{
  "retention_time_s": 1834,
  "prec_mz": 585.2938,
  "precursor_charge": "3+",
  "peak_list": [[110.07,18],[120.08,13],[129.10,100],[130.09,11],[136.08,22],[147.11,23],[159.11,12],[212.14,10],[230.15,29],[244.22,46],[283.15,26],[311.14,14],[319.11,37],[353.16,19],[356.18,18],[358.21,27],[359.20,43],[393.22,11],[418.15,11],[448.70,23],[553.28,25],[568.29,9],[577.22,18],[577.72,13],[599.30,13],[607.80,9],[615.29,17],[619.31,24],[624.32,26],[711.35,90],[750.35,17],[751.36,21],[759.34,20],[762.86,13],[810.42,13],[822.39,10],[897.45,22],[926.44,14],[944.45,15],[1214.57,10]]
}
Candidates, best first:
1. TKYFTSESVSAGHPDK | 99%
Modifications: none
Elemental formula: C77H116N20O27
Calculated monoisotopic mass: 1752.8319 Da
Error: +15.8 ppm
Explained intensity: 65%
Bonds covered: 10 of 15
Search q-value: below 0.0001
Observed mass: 1752.860 Da
Order taken from the database: T1-K2, T5-E7, G12-H13, P14-D15
Peak annotations:
- imm(H), 110.07
- imm(F), 120.08
- y1-H2O, 129.10
- y1-NH3, 130.09
- imm(Y), 136.08
- y1, 147.11
- b2-H2O, 212.14
- b2, 230.15
- YF-CO internal, 283.15
- YF internal, 311.14
- SAGH internal, 353.16
- y7^2, 356.18
- y3, 359.20
- b3, 393.22
- y5, 553.28
- y12^2, 607.80
- y6, 624.32
- y7, 711.35
- y14^2, 762.86
- y8, 810.42
- y9, 897.45
- b8-H2O, 926.44
- b8, 944.45
- y12, 1214.57

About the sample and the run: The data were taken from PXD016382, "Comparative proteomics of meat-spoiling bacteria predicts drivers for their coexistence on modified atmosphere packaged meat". Experimental condition: material: bacterial cells; medium: meat simulation medium; time: exponential growth phase. The protease here was trypsin. Instrument: Q Exactive HF-X; fragmentation: HCD.